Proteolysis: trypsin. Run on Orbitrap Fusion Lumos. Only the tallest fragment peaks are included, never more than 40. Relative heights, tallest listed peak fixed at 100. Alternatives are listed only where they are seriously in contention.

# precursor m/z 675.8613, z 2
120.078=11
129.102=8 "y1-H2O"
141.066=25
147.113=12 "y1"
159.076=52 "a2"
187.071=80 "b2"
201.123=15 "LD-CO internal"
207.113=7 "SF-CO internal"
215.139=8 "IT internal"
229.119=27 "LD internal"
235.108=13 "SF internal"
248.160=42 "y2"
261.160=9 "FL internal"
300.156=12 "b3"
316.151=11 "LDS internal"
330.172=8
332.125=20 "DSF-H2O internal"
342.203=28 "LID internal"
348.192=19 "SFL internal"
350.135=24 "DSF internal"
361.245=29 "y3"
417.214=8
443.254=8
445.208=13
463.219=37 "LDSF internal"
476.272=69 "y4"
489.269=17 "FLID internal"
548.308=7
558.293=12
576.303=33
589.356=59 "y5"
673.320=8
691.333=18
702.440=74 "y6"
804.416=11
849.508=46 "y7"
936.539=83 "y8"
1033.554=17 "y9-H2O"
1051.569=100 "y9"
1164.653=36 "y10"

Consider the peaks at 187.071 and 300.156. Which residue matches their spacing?
Delta = 113.085; match: leucine or isoleucine (L/I) (residue mass 113.084).

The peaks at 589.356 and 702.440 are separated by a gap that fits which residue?
Delta = 113.084; match: leucine or isoleucine (L/I) (residue mass 113.084).

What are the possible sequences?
{"GELDSFLIDITK": "99%"}

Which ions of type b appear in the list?
b2 and b3.